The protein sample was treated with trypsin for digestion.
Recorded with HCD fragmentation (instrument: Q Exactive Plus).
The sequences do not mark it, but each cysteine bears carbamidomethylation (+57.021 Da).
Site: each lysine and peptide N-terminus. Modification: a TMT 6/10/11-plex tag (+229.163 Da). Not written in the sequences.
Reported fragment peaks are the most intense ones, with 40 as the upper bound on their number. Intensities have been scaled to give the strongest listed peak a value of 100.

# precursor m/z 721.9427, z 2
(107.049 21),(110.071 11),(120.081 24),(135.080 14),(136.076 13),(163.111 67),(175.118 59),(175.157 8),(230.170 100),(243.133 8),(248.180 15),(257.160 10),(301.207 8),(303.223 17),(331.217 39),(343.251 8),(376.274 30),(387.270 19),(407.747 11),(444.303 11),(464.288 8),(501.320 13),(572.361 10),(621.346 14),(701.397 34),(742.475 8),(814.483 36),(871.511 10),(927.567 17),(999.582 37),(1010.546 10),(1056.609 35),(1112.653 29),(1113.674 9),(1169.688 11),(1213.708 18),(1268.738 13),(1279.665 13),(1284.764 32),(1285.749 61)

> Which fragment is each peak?
y1	175.118
y3	387.270
y6	742.475
y7	871.511
y9	999.582
y10	1112.653
b1	331.217
b2	444.303
b3	501.320
b4	572.361
b5	701.397
b6	814.483
b7	927.567
b8	1056.609
b9	1169.688
y2-NH3	257.160
a1	303.223
internal EL	243.133
tag ion	230.170

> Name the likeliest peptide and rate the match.
TIGAELIELVR (confidence 0.99)

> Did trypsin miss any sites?
No site was missed.

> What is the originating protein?
NCK interacting protein with SH3 domain (NCKIPSD, E1C7M3), residues 348 to 358.

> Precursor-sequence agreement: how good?
The deviation from the calculated m/z of 721.9426 is +0.1 ppm.